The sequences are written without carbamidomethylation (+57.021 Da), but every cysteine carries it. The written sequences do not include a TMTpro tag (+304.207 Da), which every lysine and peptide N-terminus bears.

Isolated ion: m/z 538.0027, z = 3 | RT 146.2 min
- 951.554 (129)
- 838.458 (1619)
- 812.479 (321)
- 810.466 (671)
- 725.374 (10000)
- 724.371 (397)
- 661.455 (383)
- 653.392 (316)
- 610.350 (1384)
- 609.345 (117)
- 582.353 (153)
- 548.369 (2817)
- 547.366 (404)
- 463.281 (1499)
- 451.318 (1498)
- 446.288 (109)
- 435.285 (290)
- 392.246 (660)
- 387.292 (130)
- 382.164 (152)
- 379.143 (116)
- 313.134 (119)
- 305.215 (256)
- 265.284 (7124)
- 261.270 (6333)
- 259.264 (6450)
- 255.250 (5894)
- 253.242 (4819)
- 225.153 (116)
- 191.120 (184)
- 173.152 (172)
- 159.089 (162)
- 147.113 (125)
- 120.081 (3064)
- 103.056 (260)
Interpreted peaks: 120.081 = immonium F | 305.215 = cleaved tag | 392.246 = b1 | 435.285 = a2 | 451.318 = y1 | 463.281 = b2 | 548.369 = y2 | 582.353 = a3 | 610.350 = b3 | 661.455 = y3 | 725.374 = b4 | 810.466 = a5 | 838.458 = b5
Best hit: SAFDLLLPK (99%)
PTMs: only the fixed ones
Calculated monoisotopic mass: 1610.9893 Da
Precursor error: -1.9 ppm

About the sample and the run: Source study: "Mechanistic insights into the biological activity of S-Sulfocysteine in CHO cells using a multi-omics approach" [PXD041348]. The sample was sourced from Cricetulus griseus. Sample conditions: run type: fraction series; strain: CHO-K1 GS; material: cells; extract: tryptic peptides, high pH reversed-phase fraction; fraction: fraction 4. The protease here was trypsin. These spectra were measured on timsTOF Pro.